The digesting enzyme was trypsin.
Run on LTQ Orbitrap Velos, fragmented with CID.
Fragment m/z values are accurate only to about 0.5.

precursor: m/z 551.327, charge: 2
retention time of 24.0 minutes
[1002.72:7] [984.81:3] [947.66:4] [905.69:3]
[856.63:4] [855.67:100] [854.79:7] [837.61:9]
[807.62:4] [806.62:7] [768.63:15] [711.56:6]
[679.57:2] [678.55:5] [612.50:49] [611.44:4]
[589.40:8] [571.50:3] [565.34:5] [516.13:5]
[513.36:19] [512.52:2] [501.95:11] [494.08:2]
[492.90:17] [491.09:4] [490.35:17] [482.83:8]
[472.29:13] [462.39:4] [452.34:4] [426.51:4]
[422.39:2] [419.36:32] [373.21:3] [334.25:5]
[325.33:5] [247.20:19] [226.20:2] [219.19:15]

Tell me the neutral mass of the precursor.
Computed: 1100.639 Da. Method: (m/z − 1.00728) × 2.

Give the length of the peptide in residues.
A total of 11 residues.

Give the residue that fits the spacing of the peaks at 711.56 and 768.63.
Spacing 57.07 -> glycine (G), residue mass 57.02.

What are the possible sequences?
VFSGVVSTGLK[Label:13C(6)15N(2)]
Probability correct: 99%

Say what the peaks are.
219.19 (a2), 247.20 (b2), 325.33 (y3), 334.25 (b3), 373.21 (b4-H2O), 419.36 (y9-H2O^2), 426.51 (y4), 462.39 (a5), 472.29 (b5-H2O), 490.35 (b5), 492.90 (y10-H2O^2), 501.95 (y10^2), 513.36 (y5), 571.50 (b6-H2O), 589.40 (b6), 612.50 (y6), 711.56 (y7), 768.63 (y8), 806.62 (a9), 837.61 (y9-H2O), 855.67 (y9), 856.63 (y9 M+1), 947.66 (b10), 1002.72 (y10)